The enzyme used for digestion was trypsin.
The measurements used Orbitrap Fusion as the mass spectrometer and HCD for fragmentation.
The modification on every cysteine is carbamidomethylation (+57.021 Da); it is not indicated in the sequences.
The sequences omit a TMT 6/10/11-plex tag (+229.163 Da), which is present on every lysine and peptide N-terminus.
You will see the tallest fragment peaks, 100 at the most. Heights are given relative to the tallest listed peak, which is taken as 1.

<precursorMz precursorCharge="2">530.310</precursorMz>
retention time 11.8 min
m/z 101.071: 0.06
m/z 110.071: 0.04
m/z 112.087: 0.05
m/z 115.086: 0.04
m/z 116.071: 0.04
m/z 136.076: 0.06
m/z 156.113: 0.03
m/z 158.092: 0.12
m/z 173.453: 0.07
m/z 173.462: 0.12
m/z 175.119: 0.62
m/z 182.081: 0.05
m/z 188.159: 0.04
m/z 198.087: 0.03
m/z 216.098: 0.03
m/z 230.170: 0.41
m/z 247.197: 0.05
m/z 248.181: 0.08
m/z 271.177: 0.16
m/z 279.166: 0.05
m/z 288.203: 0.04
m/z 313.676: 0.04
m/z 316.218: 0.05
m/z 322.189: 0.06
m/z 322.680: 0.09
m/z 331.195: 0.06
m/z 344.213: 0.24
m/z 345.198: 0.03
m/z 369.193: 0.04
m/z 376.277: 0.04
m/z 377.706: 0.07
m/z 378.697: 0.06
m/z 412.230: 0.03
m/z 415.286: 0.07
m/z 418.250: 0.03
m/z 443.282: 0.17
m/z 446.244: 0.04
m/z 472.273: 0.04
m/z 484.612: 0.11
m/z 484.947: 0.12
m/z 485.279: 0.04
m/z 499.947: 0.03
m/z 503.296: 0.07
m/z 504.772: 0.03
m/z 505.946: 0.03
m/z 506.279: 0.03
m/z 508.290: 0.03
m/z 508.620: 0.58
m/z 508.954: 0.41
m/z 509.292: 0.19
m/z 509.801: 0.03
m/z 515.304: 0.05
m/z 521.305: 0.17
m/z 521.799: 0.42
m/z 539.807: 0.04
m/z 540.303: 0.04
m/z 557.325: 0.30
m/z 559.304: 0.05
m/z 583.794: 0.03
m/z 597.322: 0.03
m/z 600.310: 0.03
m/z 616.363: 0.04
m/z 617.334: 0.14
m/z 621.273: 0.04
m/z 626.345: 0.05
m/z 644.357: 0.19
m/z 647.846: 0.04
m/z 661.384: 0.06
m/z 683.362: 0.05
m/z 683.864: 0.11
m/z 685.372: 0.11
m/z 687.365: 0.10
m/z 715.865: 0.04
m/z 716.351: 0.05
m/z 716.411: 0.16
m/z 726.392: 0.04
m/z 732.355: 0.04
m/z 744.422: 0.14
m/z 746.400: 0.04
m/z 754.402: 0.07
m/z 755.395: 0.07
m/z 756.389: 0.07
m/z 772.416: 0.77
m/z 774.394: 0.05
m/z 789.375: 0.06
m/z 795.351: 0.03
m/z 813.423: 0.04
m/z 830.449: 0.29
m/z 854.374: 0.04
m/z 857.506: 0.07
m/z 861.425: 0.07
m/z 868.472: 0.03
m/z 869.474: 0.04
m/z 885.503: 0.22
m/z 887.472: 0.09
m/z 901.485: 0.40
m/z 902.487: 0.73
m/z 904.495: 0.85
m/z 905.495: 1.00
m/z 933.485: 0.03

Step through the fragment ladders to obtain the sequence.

For the precursor at m/z 530.310 in charge state 2+, the neutral mass is 1058.605 Da.

From a start of water plus a proton (19.018), the y ions read from the C-terminal end:
y1 175.119: +156.101 = R
y2 288.203: +113.084 = L/I
y4 503.296: +215.093 = possibly N + T, or Q + S (order not shown)
y5 617.334: +114.038 = N
y6 716.411: +99.077 = V
Last y -> MH+ (whole peptide): 343.20 = N with the terminal +229.16

b series, read from the N-terminus, starting from a proton (1.007):
b1 344.213: +343.206 = N with the terminal +229.16
b2 443.282: +99.069 = V
b3 557.325: +114.043 = N
b4 644.357: +87.032 = S
b5 772.416: +128.059 = Q
b6 885.503: +113.087 = L/I
How far from the last b ion to MH+ minus water? 156.10 = R

Calculated mass 1058.604 Da; matched peptide NVNSQIR. The steps do not tell L from I, so the letters chosen there are not shown by the ladders.

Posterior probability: 99%
Fragment assignments:
immonium Q 101.071
immonium R-NH3 112.087
y1-NH3 158.092
y1 175.119
tag ion 230.170
y2-NH3 271.177
y2 288.203
a1 316.218
b1 344.213
a2 415.286
b2 443.282
y4-H2O 485.279
y4 503.296
prec-H2O^2 521.305
prec-NH3^2 521.799
b3-NH3 540.303
b3 557.325
y5-NH3 600.310
a4 616.363
y5 617.334
b4-H2O 626.345
b4 644.357
y6 716.411
a5 744.422
b5-H2O 754.402
b5-NH3 755.395
b5 772.416
a6 857.506
b6-NH3 868.472
b6 885.503